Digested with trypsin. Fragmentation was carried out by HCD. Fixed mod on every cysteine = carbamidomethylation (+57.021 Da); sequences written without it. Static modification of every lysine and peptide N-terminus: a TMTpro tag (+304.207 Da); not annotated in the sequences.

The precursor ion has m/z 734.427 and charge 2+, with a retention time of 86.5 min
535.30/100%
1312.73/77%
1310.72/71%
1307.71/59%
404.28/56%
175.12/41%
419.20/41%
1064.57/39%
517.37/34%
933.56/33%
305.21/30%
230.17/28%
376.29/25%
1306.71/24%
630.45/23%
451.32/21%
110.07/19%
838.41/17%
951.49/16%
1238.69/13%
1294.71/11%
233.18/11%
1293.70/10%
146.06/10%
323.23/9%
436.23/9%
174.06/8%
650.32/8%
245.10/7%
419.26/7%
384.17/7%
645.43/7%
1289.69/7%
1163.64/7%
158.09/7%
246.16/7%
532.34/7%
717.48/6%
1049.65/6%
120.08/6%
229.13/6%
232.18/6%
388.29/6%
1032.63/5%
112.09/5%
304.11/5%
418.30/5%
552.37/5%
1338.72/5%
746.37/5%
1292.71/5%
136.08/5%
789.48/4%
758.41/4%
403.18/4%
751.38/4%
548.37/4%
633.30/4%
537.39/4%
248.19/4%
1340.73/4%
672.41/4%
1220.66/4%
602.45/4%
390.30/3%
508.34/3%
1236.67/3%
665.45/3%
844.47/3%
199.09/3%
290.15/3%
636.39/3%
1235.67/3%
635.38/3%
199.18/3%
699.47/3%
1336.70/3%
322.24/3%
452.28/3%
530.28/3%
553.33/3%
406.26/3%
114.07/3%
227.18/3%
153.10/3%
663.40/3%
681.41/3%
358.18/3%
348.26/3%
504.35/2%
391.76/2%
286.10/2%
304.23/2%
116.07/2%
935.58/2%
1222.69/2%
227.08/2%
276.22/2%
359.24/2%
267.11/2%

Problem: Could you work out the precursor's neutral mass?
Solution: Evaluating 2 × (m/z − 1.00728) gives 1466.839 Da.

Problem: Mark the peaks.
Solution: {"y1": 175.12, "y2": 246.16, "y3": 436.23, "y4": 535.30, "y5": 650.32, "y6": 751.38, "y7": 838.41, "y8": 951.49, "y9": 1064.57, "b1": 404.28, "b2": 517.37, "b3": 630.45, "b4": 717.48, "b6": 933.56, "b7": 1032.63, "b8": 1222.69, "y1-NH3": 158.09, "y2-NH3": 229.13, "y3-NH3": 419.20, "y5-NH3": 633.30, "b4-H2O": 699.47, "a1": 376.29, "a3": 602.45, "int LI-CO": 199.18, "int LI": 227.18, "int STD-H2O": 286.10, "int VW[Trp->Kynurenin]": 290.15, "int STD": 304.11, "int STDV": 403.18, "imm(R-NH3)": 112.09, "intact tag": 305.21}

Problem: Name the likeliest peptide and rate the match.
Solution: VLISTDVW[Trp->Kynurenin]AR [0.90]

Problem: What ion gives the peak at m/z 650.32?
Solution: The ion observed at m/z 650.32 is y5. It represents the last 5 residues (DVWAR), charge 1+.

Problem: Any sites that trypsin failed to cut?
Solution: No, none.